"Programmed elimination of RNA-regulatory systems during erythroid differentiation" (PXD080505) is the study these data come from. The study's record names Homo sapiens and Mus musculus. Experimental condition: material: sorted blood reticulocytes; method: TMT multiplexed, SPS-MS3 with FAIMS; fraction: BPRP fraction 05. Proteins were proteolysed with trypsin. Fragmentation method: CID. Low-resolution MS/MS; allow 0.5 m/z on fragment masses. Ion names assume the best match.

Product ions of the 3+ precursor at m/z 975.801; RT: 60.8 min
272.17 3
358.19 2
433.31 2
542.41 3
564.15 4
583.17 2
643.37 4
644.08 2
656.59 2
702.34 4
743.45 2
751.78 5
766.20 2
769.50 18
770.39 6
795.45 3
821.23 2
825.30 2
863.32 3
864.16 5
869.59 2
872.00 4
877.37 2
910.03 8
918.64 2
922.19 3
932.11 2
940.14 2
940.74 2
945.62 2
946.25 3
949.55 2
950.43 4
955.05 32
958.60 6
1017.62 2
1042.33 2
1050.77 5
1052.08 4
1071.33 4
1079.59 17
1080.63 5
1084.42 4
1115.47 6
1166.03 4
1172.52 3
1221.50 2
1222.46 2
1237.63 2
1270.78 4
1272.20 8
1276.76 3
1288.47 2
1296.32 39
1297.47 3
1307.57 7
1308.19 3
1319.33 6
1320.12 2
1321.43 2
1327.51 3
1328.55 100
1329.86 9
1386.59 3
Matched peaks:
y2 272.17
y8 1084.42
y9 1221.50
y13²⁺ 872.00
b1 358.19
b3 542.41
b4 643.37
b6 869.59
b8-NH3 1079.59
b8-NH3 isotope 1080.63
Best hit: (tmt)-QALTPEQVSFC(cam)TIHMQQYM(ox)DPR
Match confidence: good, 85%
Also possible: something unlisted - speculative, 15%
Elemental formula: C123[13C]4H198N33[15N]O39S3
Theoretical neutral mass: 2924.3822 Da
Intensity explained: 11%
Protein: Spectrin alpha chain, erythrocytic 1 (Spta1, P08032)
Taxon: Mus musculus